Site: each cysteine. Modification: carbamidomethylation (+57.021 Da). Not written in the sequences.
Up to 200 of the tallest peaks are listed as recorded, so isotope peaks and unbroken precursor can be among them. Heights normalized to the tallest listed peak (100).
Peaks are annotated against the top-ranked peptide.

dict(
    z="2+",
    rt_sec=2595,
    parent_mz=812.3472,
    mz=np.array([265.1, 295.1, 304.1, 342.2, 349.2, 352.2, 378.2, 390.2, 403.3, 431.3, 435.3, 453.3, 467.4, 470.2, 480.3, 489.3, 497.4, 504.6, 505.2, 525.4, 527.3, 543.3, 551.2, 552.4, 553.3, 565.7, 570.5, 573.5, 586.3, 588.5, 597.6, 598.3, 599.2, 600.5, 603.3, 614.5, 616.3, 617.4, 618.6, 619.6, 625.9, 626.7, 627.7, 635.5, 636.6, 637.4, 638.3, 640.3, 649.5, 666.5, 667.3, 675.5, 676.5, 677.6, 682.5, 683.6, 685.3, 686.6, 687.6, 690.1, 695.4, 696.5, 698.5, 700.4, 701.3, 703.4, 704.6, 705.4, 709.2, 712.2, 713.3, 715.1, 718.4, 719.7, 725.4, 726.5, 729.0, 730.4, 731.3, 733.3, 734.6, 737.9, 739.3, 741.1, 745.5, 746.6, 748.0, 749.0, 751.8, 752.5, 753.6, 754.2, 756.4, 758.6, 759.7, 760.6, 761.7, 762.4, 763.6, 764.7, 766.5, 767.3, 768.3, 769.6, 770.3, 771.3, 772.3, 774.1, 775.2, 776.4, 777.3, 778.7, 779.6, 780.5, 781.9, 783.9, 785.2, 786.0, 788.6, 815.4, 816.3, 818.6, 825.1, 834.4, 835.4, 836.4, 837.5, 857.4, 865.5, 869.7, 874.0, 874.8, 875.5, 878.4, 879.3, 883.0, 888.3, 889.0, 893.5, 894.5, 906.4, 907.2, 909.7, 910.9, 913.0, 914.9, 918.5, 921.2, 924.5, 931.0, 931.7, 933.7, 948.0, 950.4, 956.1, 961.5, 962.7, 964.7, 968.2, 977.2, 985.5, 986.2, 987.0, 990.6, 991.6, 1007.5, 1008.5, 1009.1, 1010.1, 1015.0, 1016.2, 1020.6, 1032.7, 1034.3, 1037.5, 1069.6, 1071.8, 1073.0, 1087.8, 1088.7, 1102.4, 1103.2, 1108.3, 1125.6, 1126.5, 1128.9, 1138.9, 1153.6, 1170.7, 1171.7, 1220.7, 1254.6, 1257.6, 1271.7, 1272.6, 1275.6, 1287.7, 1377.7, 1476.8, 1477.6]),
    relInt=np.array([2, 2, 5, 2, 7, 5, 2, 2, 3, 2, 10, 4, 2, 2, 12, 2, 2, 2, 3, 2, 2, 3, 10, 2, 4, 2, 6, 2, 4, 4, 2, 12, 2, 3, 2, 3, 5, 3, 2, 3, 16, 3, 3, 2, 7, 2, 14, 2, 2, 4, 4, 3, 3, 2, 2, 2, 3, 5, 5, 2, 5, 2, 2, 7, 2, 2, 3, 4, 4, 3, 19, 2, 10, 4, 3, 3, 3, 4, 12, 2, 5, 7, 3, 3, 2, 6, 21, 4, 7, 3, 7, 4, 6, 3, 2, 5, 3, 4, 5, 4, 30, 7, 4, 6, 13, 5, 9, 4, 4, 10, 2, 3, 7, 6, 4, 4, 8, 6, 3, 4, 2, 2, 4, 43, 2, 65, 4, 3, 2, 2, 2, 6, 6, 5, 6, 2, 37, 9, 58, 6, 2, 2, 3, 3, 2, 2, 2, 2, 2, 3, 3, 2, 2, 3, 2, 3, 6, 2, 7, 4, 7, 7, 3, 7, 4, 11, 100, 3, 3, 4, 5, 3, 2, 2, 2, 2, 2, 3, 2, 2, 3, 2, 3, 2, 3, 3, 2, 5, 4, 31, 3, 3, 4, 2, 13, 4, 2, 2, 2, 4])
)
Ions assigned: 349.2 is y3, 480.3 is y4, 551.2 is y5, 638.3 is y6, 836.4 is y8, 893.5 is y9, 1008.5 is y10, 1171.7 is y11, 1272.6 is y12, 718.4 is y13^2, 352.2 is b3, 453.3 is b4, 616.3 is b5, 731.3 is b6, 1275.6 is b12, 1153.6 is y11-H2O, 1254.6 is y12-H2O, 435.3 is b4-H2O, 598.3 is b5-H2O, 713.3 is b6-H2O, 770.3 is b7-H2O, 1126.5 is b11-H2O, 552.4 is y5 isotope, 599.2 is b5-H2O isotope, 837.5 is y8 isotope, 894.5 is y9 isotope
Shortlist:
* MGYTYN[Deamidated]GPTSAMSSR - 99%
Formula: C67H102N18O25S2
Precursor error: +5.8 ppm
Matched intensity: 37%
Bond coverage: 10 of 14
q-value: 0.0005
Organism: Mus musculus
Neutral mass: 1622.680 Da
Order not fixed by the main ion series: M1-G2, P8-T9, S13-R15

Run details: The study's record names Mus musculus and Rattus norvegicus. Multi-epitope affinity purifications with many antibodies against synaptic proteins, using solubilized mouse brain membranes, were analysed by label-free MS to map trans-synaptic protein networks; IgG and target-knockout APs serve as negative controls. Knockdown of the tetraspanin T178B in cultured neurons tested its role in the Neurexin-T178-PTPR core module. Conditions of this sample: material: brain membrane fraction; treatment: affinity purification with anti-NRX1-3; method: Orbitrap Elite, CID top10. Digested with trypsin. Ions fragmented via CID. Fragment tolerance: 0.5 m/z.